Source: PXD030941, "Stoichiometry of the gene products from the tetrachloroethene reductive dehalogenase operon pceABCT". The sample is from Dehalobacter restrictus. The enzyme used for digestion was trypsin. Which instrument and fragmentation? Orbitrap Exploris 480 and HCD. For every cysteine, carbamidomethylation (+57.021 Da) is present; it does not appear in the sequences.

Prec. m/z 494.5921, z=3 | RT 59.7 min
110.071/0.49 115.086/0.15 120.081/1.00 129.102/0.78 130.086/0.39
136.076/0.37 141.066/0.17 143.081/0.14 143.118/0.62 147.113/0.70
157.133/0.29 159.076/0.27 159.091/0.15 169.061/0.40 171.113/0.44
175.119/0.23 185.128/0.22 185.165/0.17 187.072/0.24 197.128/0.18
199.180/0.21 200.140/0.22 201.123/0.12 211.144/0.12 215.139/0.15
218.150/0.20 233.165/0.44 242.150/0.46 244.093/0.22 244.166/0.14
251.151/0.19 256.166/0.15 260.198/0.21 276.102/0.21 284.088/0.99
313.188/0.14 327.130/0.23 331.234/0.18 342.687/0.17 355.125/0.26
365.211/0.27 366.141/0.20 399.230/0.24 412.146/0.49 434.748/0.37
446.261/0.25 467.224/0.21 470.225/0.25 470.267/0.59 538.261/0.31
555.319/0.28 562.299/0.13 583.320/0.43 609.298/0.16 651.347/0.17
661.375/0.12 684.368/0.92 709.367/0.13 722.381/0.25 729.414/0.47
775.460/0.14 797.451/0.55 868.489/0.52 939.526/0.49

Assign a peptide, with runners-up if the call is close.
- EGDAGLAALTHDLAK (confidence 99%)

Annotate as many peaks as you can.
147.113 [y1 +K], 218.150 [y2 +A], 331.234 [y3 +L], 446.261 [y4 +D], 583.320 [y5 +H], 684.368 [y6 +T], 342.687 [y6^2], 797.451 [y7 +L], 399.230 [y7^2], 868.489 [y8 +A], 434.748 [y8^2], 939.526 [y9 +A], 470.267 [y9^2], 555.319 [y11^2 +GL], 187.072 [b2 +EG], 129.102 [y1-H2O], 130.086 [y1-NH3], 200.140 [y2-H2O], 201.123 [y2-NH3], 169.061 [b2-H2O], 284.088 [b3-H2O], 355.125 [b4-H2O], 412.146 [b5-H2O], 159.076 [a2], 115.086 [internal-AA-CO], 143.081 [internal-AA], 143.118 [internal-GL-CO], 157.133 [internal-LA-CO], 171.113 [internal-GL], 185.128 [internal-LA], 197.128 [internal-LT-H2O], 215.139 [internal-LT], 242.150 [internal-AGL], 244.093 [internal-GDA], 256.166 [internal-LAA], 313.188 [internal-AGLA], 467.224 [internal-LTHD], 110.071 [imm(H)]

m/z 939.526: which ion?
The peak at m/z 939.526 is the ion y9, which here means the last 9 residues (AALTHDLAK), charge 1+.

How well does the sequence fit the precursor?
Theoretical m/z = 494.5913, thus error = +1.5 ppm.

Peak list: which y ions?
y1, y2, y3, y4, y5, y6, y7, y8, y9 and y11.